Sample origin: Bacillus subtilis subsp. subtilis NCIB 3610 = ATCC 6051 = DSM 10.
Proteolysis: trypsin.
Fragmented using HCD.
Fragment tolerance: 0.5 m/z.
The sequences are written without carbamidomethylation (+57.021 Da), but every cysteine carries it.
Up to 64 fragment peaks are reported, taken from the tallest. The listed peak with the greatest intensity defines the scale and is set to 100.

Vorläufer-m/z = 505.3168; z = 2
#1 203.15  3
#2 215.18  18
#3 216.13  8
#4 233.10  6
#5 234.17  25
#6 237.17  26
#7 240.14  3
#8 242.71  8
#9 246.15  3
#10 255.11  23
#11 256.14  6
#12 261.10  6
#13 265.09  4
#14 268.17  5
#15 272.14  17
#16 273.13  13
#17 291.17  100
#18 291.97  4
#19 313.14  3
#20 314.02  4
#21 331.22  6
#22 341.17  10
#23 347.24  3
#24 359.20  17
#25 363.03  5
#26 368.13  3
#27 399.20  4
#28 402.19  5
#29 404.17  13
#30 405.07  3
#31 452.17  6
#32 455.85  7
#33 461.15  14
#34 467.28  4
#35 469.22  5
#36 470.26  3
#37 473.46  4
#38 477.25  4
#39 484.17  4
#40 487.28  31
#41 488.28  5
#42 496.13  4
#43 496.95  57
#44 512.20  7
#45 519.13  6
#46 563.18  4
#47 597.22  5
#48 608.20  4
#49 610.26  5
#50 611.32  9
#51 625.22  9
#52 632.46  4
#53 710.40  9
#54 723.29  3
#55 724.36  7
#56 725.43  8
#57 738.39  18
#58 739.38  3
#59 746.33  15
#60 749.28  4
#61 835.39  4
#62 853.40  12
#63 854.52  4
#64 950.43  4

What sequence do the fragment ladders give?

Precursor m/z 505.3168, charge 2+, neutral mass 1008.619 Da.

y ions read from the C-terminal end; the starting point is water plus a proton (19.018):
y2 272.14: +253.12 = tentatively P + R, order unknown
y(n) 611.32: +339.18 = an open gap
y(n) 725.43: +114.11 = N
y(n) 853.40: +127.97 = K/Q
MH+ exceeds the last y ion by 156.23, corresponding to R

In the b series, reading runs from the N-terminus and begins at a proton (1.007):
b(n) 399.20: +398.19 = an open gap
b(n) 512.20: +113.00 = L/I
b(n) 625.22: +113.02 = L/I
b(n) 738.39: +113.17 = L/I
b(n) 835.39: +97.00 = P
Step from the last b ion to MH+ less water: 156.23 = R

The spectrum matches RQNIILPR, whose calculated mass is 1008.619 Da. Note that the steps do not separate L from I or K from Q.

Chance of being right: 99%
Peak identities:
| m/z | ion |
|---|---|
| 255.11 | y2-NH3 |
| 738.39 | b6 |
| 272.14 | y2 |
| 853.40 | y7 |
| 625.22 | b5 |
| 611.32 | y5 |
| 710.40 | a6 |
| 725.43 | y6 |
| 512.20 | b4 |
| 268.17 | b2-NH3 |
| 484.17 | a4 |
| 854.52 | y7 isotope |
| 608.20 | b5-NH3 |
| 835.39 | b7 |
| 399.20 | b3 |
| 368.13 | y3-NH3 |
| 739.38 | b6 isotope |